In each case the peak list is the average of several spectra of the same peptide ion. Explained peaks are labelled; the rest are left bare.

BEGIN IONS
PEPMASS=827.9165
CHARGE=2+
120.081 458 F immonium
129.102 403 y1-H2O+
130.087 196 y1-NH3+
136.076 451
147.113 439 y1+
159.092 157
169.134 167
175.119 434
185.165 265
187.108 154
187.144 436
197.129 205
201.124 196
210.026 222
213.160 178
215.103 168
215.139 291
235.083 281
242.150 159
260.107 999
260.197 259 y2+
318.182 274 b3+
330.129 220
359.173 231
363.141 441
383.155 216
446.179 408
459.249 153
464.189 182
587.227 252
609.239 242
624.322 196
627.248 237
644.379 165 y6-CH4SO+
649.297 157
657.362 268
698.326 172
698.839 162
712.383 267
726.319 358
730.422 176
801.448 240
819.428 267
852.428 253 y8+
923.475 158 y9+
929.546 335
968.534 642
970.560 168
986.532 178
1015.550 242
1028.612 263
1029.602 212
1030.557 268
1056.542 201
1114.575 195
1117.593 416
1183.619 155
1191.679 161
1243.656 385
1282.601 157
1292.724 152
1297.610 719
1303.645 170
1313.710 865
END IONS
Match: GFLAQNTAGSGPFM(ox)LK, 90%
Formula: C74H115N19O22S
Calculated mass: 1653.8185 Da
Intensity explained: 14%
Species: Escherichia coli

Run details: Sampled organism(s): Escherichia coli. Frag. method: HCD.